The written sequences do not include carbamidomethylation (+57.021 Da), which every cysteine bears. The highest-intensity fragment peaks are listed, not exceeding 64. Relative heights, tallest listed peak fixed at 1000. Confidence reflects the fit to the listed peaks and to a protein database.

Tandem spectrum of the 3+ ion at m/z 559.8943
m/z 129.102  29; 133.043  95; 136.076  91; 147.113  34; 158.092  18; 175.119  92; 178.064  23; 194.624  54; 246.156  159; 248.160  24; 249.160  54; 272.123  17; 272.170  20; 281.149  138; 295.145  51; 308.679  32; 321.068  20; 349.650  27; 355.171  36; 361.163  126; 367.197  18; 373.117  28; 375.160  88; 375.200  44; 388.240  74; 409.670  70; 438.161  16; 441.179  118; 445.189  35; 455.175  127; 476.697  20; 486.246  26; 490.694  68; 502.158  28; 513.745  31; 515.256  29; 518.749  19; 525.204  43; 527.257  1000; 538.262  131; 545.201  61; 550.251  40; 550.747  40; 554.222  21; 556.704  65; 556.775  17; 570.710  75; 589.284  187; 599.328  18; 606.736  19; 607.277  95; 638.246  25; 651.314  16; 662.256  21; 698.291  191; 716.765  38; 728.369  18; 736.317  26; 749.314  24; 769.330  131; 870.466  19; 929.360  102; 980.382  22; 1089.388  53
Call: (pyro)-QSRPHCCACYEAR, confident
PTMs: cyclisation to pyroglutamate on the N-terminus
Elemental formula: C66H100N24O22S3
Backbone bonds with an ion: 9 of 12
From protein: Prickle planar cell polarity protein 3 (PRICKLE3, O43900)
Protein positions: 294-306
Species: Homo sapiens
Residues the ladder does not order: Q1-R3, P4-H5
Annotation: {"133.043": "imm(C(cam))", "136.076": "imm(Y)", "158.092": "y(1)-NH3", "175.119": "y(1)", "246.156": "y(2)", "295.145": "b(5)²⁺", "321.068": "int CC", "349.650": "y(5)²⁺", "355.171": "b(3)", "375.160": "b(6)²⁺", "375.200": "y(3)", "455.175": "b(7)²⁺", "490.694": "b(8)²⁺", "538.262": "y(4)", "545.201": "y(8)²⁺", "554.222": "prec-NH3³⁺", "570.710": "b(9)²⁺", "589.284": "b(5)", "662.256": "y(10)²⁺", "698.291": "y(5)", "716.765": "b(11)²⁺", "749.314": "b(6)", "769.330": "y(6)", "929.360": "y(7)", "980.382": "b(8)", "1089.388": "y(8)"}

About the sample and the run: The analysed material came from Homo sapiens. Conditions of this sample: strain: U2OS; treatment: untreated; time: 0 h; extract: His10-SUMO-2 conjugate purification (denaturing). Proteolysis was carried out with trypsin. The peptide ions were fragmented by HCD.